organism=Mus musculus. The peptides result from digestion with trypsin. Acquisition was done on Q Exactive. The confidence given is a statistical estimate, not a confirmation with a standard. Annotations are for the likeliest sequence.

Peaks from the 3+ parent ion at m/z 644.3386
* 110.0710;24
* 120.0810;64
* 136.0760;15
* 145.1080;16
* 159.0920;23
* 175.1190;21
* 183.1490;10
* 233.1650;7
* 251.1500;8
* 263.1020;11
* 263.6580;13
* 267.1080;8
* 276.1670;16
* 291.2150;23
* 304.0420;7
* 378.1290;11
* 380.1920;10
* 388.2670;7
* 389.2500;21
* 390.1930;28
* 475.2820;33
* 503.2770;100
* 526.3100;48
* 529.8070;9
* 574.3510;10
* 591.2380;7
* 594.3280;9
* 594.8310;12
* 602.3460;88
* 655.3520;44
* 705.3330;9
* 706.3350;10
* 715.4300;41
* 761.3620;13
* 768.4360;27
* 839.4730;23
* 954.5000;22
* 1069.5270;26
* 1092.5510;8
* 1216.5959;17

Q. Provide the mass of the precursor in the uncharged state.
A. The calculation (m/z − 1.00728) × 3 returns 1929.994 Da.

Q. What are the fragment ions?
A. y1 +R (175.12) | y2 +T (276.17) | y3 +L (389.25) | y4 +H (526.31) | y4²⁺ (263.66) | y5 +E (655.35) | y6 +L (768.44) | y7 +A (839.47) | y8 +D (954.50) | y9 +D (1069.53) | y10 +F (1216.60) | b2 +(itraq4)-MN (390.19) | b3 +L (503.28) | b4 +V (602.35) | b5 +L (715.43) | b8 +FDD (1092.55) | a3 (475.28) | a4 (574.35) | internal-HL (251.15) | internal-FD (263.10) | internal-EH (267.11) | internal-FDD (378.13) | internal-LEH (380.19) | immonium H (110.07) | immonium F (120.08) | whole tag (145.11)

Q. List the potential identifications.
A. (itraq4)-MNLVLFDDALEHLTR - very likely

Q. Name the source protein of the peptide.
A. Dynein, axonemal, heavy chain 10 (Dnah10, D3YYQ8), residues 2893 to 2907.

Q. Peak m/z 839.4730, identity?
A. The peak at m/z 839.4730 belongs to y7, i.e. the last 7 residues (ALEHLTR), charge 1+.

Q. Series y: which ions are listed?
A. y1, y2, y3, y4, y5, y6, y7, y8, y9 and y10.